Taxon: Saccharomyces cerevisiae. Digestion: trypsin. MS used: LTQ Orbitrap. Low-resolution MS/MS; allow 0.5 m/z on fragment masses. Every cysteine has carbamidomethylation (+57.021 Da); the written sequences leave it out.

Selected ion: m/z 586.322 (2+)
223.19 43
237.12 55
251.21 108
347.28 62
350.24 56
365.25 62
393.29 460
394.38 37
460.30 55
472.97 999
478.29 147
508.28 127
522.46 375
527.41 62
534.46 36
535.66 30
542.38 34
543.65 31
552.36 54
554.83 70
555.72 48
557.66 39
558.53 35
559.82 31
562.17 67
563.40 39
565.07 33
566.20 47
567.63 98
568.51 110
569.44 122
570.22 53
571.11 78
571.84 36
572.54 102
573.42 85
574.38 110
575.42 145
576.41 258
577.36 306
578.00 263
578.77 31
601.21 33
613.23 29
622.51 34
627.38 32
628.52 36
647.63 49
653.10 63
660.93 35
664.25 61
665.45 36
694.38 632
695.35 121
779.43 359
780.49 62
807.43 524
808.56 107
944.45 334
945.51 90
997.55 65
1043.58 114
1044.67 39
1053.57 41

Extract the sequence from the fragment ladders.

Precursor record: m/z 586.322 | charge 2+ | neutral mass 1170.629 Da.

y ladder from the C-terminus, baseline water + proton = 19.018:
y(n) 393.29: +374.27 = an unresolved gap
y(n) 508.28: +114.99 = D
y(n) 694.38: +186.10 = W
y(n) 807.43: +113.05 = L/I
y(n) 944.45: +137.02 = H
y(n) 1043.58: +99.13 = V
Step from the last y ion to MH+: 128.06 = K/Q

We read the b series from the N-terminus, starting from a proton (1.007):
b(n) 365.25: +364.24 = an unresolved gap
b(n) 478.29: +113.04 = L/I
b(n) 779.43: +301.14 = possibly D + W (order not shown)
b(n) 997.55: +218.12 = possibly A + F, or A + M(+15.99), or M + S (order not shown)
From the final b ion to the whole peptide (MH+ minus water): 156.08 = R

Partial sequence: (K/Q)VHLWD{218.12}R. Mass does not tell L from I, so L stands for either.

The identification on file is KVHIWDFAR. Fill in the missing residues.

Gap 218.12 -> FA (218.106)
Calculated mass 1170.630 Da; observed 1170.629 Da.

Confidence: 99%
Assignments:
* 393.29 = y3
* 508.28 = y4
* 694.38 = y5
* 807.43 = y6
* 944.45 = y7
* 472.97 = y7++
* 1043.58 = y8
* 522.46 = y8++
* 365.25 = b3
* 478.29 = b4
* 779.43 = b6
* 997.55 = b8
* 347.28 = b3-H2O
* 460.30 = b4-H2O
* 577.36 = parent-H2O++
* 394.38 = y3 isotope
* 695.35 = y5 isotope
* 780.49 = b6 isotope
* 808.56 = y6 isotope
* 945.51 = y7 isotope
* 1044.67 = y8 isotope